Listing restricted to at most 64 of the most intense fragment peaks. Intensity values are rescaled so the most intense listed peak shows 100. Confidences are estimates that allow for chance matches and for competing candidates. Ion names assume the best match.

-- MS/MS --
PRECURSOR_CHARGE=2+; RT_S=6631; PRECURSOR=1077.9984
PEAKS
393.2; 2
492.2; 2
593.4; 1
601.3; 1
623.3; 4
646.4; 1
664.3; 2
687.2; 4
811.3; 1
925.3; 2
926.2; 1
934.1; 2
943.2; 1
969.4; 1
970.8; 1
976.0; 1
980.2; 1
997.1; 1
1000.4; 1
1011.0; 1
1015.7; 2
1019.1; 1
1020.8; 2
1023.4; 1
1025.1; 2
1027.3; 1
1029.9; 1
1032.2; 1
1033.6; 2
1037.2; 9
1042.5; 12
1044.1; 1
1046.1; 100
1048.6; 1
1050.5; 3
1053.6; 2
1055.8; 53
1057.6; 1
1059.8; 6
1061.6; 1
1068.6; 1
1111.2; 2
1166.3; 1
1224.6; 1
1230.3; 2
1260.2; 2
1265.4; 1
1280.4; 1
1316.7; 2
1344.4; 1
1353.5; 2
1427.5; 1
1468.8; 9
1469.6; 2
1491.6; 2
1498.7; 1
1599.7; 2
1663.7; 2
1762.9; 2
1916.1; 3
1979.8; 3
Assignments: 687.2 y5; 1663.7 y14; 664.3 b4; 925.3 b6; 1353.5 b10; 1468.8 b11; 926.2 b6 M+1; 1469.6 b11 M+1
Best match: (+229.16)-YVTAFNGELEDYM(+15.99)SDR
Certainty: fairly high
Modifications: a TMT 6/10/11-plex tag on the N-terminus and oxidation on M13
Elemental formula: C91[13C]4H140N21[15N]O33S
Protein's organism: Homo sapiens
Precursor neutral mass: 2153.982 Da
Stretches of unproven order: Y1-V2, T3-A4, F5-N6, G7-E10, Y12-R16

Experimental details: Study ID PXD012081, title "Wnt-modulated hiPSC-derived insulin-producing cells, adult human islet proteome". The sample material stems from Homo sapiens. Recorded for this sample: run type: fraction series; material: hiPSC-derived pancreatic endocrine cells and adult pancreatic islets (mixed in TMT pool); extract: basic pH reversed-phase peptide fraction. The enzyme used for digestion was trypsin. Note that the data were acquired on Orbitrap Fusion with CID fragmentation. Fragment masses are of low resolution, good to about 0.5 m/z.